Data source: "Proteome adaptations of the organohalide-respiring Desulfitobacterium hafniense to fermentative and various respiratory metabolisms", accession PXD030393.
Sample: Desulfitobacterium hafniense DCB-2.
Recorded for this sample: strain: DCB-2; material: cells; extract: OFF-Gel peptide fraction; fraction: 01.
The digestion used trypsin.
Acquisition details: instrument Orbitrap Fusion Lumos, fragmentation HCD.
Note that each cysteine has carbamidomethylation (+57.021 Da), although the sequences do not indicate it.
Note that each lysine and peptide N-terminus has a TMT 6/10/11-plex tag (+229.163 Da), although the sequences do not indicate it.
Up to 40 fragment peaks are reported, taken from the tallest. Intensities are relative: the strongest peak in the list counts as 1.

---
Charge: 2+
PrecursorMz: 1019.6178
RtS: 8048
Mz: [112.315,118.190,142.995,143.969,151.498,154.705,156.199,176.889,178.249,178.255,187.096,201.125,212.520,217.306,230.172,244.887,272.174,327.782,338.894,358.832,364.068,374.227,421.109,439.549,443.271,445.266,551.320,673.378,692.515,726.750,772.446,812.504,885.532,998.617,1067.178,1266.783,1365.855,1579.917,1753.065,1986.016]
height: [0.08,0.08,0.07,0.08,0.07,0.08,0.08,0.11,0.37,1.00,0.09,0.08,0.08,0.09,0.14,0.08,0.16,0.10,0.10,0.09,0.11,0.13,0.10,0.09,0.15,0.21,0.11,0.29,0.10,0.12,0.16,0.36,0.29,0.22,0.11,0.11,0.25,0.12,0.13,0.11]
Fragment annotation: y2 at 272.174, y8 at 812.504, y12 at 1266.783, y13 at 1365.855, b2 at 374.227, b3 at 445.266, b5 at 673.378, b6 at 772.446, b7 at 885.532, b8 at 998.617, tag ion at 230.172
Potential peptides:
- SGAIDVIIIDSVAALVPR (90%)
Elemental formula: C89[13C]4H161N22[15N]O27 | Matched intensity: 37% | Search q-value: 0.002 | From protein: Protein RecA (recA, B8G068) | Position in protein: 136-153 | Order taken from the database: S1-G2, I4-D5, I9-D10, S11-V16, P17-R18